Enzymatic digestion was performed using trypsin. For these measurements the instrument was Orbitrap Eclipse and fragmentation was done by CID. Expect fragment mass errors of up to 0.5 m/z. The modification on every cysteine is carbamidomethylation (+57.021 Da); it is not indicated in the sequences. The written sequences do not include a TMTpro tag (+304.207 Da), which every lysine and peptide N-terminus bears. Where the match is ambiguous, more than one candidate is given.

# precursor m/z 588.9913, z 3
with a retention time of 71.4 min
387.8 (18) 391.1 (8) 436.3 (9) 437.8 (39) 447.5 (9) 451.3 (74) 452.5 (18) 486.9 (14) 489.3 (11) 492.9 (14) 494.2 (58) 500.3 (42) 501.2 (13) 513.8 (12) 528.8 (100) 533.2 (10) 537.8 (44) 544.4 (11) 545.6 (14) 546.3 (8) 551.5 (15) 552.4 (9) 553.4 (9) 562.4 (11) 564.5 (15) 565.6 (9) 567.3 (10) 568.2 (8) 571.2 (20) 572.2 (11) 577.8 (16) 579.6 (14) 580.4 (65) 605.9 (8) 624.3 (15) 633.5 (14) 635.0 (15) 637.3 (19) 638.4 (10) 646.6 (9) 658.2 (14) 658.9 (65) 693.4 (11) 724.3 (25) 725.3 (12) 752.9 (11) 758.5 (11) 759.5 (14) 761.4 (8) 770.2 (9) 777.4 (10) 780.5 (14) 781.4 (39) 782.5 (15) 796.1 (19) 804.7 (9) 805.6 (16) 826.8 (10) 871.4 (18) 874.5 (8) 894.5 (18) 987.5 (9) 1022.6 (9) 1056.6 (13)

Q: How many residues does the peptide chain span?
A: Residue count: 12.

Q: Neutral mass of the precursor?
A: Neutral mass = 3 × (m/z − 1.00728) = 1763.952 Da.

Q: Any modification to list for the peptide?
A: Negative.

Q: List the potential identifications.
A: ALYELFSHPVER
Chance of being right: 0.99

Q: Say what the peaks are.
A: 391.1 -> b4^2+ | 436.3 -> y7^2+ | 489.3 -> b2 | 492.9 -> y8^2+ | 500.3 -> y4 | 501.2 -> y4 isotope | 624.3 -> b8-H2O^2+ or a3 | 633.5 -> b8^2+ | 637.3 -> y5 | 638.4 -> y5 isotope | 724.3 -> y6 | 725.3 -> y6 isotope | 781.4 -> b4 | 782.5 -> b4 isotope | 796.1 -> b11^2+ | 871.4 -> y7 | 894.5 -> b5

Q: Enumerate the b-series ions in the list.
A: b2, b4, b5, b8 and b11.